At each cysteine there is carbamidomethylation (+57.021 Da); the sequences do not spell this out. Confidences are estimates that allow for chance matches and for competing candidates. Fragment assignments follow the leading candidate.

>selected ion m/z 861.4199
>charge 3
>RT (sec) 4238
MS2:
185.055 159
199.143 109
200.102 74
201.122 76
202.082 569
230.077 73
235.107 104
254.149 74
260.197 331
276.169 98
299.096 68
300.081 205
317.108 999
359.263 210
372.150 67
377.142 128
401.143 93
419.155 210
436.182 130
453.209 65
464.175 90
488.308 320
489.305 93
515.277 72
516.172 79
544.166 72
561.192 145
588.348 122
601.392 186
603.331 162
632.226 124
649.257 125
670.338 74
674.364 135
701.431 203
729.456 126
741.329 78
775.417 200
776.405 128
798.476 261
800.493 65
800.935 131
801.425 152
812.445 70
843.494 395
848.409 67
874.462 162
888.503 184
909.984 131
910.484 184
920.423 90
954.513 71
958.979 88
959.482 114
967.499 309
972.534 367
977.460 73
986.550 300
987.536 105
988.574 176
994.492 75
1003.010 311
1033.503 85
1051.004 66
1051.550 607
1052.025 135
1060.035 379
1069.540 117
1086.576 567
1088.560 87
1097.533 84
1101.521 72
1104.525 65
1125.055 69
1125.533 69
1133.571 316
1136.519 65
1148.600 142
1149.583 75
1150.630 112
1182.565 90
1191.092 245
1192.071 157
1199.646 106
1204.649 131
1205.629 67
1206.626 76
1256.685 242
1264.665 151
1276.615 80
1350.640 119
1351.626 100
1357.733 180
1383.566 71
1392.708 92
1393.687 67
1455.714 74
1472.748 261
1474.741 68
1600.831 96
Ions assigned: b_3 (317.11); b_2 (202.08); y_9 (1086.58); y_7 (843.49); y_19^2 (1060.04); y_8 (972.53); y_2 (260.20); y_4 (488.31); y_20^2 (1133.57); y_18^2 (1003.01); y_17^2 (967.50); y_13 (1472.75); y_21^2 (1191.09); y_11 (1256.69); y_3 (359.26); b_3-NH3 (300.08); y_5 (601.39); y_16^2 13C (910.48); y_12 (1357.73); y_15^2 (874.46); b_2-NH3 (185.06); b_5-NH3 (561.19); y_14^2 (800.94); y_16^2 (909.98); a_4 (436.18); internal-NDF (377.14); y_6 (729.46); b_6 (649.26); b_6-NH3 (632.23); y_9-NH3 (1069.54); y_17-NH3^2 13C (959.48); internal-FK (276.17); b_4 (464.18); y_21-NH3^2 (1182.57); y_17-NH3^2 (958.98); y_18-NH3^2 (994.49); y_13-NH3 (1455.71); internal-ND (230.08); y_8-H2O (954.51); b_13 (1383.57); y_20-NH3^2 (1125.06); b_3-H2O (299.10); internal-ENQ (372.15)
Likeliest peptide: SNDFNADAFKDTGLNENQIEVIK, 99%
Molecular formula: C111H172N30O41 | Monoisotopic mass: 2581.2296 Da | Precursor mass error: +3.2 ppm | Cleavages seen: 20 of 22 | From protein: Uncharacterized protein (A0A7M7Q3P4) | Neutral mass: 2581.238 Da | Residues whose order the peaks leave open: S1-N2, I22-K23

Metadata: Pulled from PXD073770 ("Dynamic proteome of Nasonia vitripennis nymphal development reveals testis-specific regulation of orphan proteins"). This sample is of Nasonia vitripennis origin. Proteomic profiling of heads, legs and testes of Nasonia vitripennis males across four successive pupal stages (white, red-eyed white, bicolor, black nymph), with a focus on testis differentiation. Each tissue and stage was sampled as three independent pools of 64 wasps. Enzymatic digestion was performed using trypsin. Instrument | Q Exactive HF.